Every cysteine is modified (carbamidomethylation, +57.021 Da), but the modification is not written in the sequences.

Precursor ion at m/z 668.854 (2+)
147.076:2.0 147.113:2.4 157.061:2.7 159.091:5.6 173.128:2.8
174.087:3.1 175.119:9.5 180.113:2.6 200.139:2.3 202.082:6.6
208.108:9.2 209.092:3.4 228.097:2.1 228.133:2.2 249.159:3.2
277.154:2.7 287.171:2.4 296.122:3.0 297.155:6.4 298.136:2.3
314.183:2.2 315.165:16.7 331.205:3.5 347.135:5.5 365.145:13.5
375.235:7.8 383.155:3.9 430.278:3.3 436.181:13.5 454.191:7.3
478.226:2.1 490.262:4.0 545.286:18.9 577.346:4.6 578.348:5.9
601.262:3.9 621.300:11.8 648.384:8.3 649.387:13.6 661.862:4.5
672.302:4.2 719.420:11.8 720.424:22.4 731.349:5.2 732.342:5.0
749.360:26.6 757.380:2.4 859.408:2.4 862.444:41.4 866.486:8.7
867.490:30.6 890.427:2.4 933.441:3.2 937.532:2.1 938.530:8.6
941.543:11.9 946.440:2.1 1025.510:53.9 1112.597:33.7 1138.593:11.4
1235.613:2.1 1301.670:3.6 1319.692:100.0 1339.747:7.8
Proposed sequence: QPSSAFAAFVK(+27.99)R (possible, 40%) / none of these (possible, 60%)
Precursor neutral mass: 1335.693 Da
Annotation:
147.076:2.0(?) 147.113:2.4(?) 157.061:2.7(?) 159.091:5.6(?) 173.128:2.8(?)
174.087:3.1(?) 175.119:9.5(y1) 180.113:2.6(?) 200.139:2.3(?) 202.082:6.6(?)
208.108:9.2(b2-H2O) 209.092:3.4(b2-NH3) 228.097:2.1(?) 228.133:2.2(?) 249.159:3.2(?)
277.154:2.7(?) 287.171:2.4(?) 296.122:3.0(b3-NH3) 297.155:6.4(?) 298.136:2.3(?)
314.183:2.2(y2-NH3) 315.165:16.7(?) 331.205:3.5(y2) 347.135:5.5(?) 365.145:13.5(?)
375.235:7.8(?) 383.155:3.9(b4-NH3) 430.278:3.3(y3) 436.181:13.5(?) 454.191:7.3(b5-NH3)
478.226:2.1(?) 490.262:4.0(?) 545.286:18.9(?) 577.346:4.6(y4) 578.348:5.9(?)
601.262:3.9(b6-NH3) 621.300:11.8(?) 648.384:8.3(y5) 649.387:13.6(?) 661.862:4.5(?)
672.302:4.2(b7-NH3) 719.420:11.8(y6) 720.424:22.4(?) 731.349:5.2(?) 732.342:5.0(?)
749.360:26.6(?) 757.380:2.4(?) 859.408:2.4(?) 862.444:41.4(?) 866.486:8.7(y7)
867.490:30.6(?) 890.427:2.4(?) 933.441:3.2(?) 937.532:2.1(y8) 938.530:8.6(?)
941.543:11.9(?) 946.440:2.1(?) 1025.510:53.9(?) 1112.597:33.7(?) 1138.593:11.4(?)
1235.613:2.1(?) 1301.670:3.6(?) 1319.692:100.0(?) 1339.747:7.8(?)

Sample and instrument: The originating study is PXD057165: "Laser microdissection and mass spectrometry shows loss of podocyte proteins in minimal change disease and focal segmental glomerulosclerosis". The sample was obtained from Homo sapiens. Experimental condition: material: kidney glomeruli (laser-microdissected, FFPE biopsy); clinical group: membranous nephropathy. Proteins were subjected to digestion with trypsin. Acquisition was done on Q Exactive.